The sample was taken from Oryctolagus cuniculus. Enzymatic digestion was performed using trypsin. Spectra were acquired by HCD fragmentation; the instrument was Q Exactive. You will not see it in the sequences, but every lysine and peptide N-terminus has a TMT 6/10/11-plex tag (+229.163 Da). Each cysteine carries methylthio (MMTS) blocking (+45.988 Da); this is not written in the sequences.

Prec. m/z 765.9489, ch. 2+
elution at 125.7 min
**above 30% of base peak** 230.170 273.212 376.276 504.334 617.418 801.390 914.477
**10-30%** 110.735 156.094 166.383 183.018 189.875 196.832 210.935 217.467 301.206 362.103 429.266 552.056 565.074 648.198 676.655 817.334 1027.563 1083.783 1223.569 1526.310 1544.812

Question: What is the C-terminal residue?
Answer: Lysine [K].

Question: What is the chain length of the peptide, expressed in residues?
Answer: Its length is 9 residues.

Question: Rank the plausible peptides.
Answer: AQEENIIQK
Certainty: 99%

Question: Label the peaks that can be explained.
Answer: {"intact tag": 230.170, "a1": 273.212, "b1": 301.206, "y1": 376.276, "b2": 429.266, "y2": 504.334, "y3": 617.418, "b5": 801.390, "b6": 914.477, "b7": 1027.563}

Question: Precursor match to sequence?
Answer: Taking 765.9482 as the calculated m/z, the error equals +0.9 ppm.

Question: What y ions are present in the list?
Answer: y1, y2 and y3.